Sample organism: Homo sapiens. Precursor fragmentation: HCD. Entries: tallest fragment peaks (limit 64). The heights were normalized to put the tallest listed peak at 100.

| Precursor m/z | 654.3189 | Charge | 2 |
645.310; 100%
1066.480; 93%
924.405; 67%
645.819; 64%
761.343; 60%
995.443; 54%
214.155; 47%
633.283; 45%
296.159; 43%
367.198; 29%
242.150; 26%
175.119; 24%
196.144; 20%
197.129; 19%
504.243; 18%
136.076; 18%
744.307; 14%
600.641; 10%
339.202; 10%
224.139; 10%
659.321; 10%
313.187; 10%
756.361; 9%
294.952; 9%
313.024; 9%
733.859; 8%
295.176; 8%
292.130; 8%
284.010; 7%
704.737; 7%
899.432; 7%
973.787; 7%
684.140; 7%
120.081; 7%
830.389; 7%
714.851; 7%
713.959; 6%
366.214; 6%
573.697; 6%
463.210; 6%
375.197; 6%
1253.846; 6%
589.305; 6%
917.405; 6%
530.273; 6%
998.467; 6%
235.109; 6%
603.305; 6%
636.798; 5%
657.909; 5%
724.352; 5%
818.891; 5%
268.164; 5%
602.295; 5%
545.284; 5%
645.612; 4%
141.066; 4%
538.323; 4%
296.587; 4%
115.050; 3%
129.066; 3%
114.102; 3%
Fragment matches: y1+ +R 175.119 | y3+ +AE 375.197 | y4+ +E 504.243 | y5+ +E 633.283 | y6+ +Q 761.343 | y7+ +Y 924.405 | y8+ +A 995.443 | y9+ +A 1066.480 | b2+ +QL 242.150 | b3+ +A 313.187 | b2-H2O+ 224.139 | b3-H2O+ 295.176 | b3-NH3+ 296.159 | b4-H2O+ 366.214 | b4-NH3+ 367.198 | a2+ 214.155 | prec-H2O++ 645.310 | AY internal 235.109 | YQ internal 292.130 | imm(Y) 136.076
Possible sequences: {"QLAAYQEEAER": "99%"}
Chemical formula: C55H86N16O21
Monoisotopic mass: 1306.6153 Da
Error: +6.0 ppm
Protein match: Homer protein homolog 1 (HOMER1, Q86YM7)
Neutral mass: 1306.623 Da
Residues the ladder does not order: Q1-L2, A9-E10